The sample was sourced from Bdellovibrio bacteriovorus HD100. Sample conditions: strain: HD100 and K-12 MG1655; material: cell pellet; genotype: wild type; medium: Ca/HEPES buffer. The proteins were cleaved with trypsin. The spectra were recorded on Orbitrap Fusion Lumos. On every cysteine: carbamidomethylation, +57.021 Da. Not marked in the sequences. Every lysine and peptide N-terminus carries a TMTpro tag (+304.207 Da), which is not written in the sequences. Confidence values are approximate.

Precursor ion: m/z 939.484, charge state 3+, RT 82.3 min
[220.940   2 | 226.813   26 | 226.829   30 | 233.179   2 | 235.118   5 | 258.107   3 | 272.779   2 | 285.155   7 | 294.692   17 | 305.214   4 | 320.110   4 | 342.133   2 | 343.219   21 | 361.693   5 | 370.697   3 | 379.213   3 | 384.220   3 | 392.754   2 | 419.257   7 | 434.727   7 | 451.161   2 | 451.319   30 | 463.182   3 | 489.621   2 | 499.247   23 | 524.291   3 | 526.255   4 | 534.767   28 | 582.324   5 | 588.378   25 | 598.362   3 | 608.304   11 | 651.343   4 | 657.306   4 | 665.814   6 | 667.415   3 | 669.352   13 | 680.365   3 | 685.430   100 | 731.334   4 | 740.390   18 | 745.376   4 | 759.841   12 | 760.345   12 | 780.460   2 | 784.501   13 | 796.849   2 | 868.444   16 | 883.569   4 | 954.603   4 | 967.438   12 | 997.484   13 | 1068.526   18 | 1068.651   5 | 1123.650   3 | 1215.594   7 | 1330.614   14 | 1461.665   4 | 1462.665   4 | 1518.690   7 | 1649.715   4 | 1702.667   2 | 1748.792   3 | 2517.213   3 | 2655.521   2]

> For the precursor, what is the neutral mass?
2815.430 Da; that is (m/z − 1.00728) times 3.

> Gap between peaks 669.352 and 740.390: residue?
The gap equals 71.038 and corresponds to alanine (A), which has a residue mass of 71.037.

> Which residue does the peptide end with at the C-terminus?
Lysine, written K.

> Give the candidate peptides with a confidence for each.
NYSAQEAFDMGMVNAVVPHK
ID confidence: very high

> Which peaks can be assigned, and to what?
235.118	internal PH
258.107	internal QE
285.155	internal VNA
294.692	y(2)²⁺
305.214	intact tag
320.110	internal MGM
343.219	y(3)²⁺
392.754	y(4)²⁺
419.257	b(1)
451.161	internal FDMG
451.319	y(1)
463.182	internal EAFD
582.324	b(2)
588.378	y(2)
651.343	b(3)-H2O
669.352	b(3)
685.430	y(3)
740.390	b(4)
784.501	y(4)
868.444	b(5)
883.569	y(5)
954.603	y(6)
997.484	b(6)
1068.526	b(7)
1068.651	y(7)
1215.594	b(8)
1330.614	b(9)
1461.665	b(10)
1462.665	b(10) M+1
1518.690	b(11)
1649.715	b(12)
1748.792	b(13)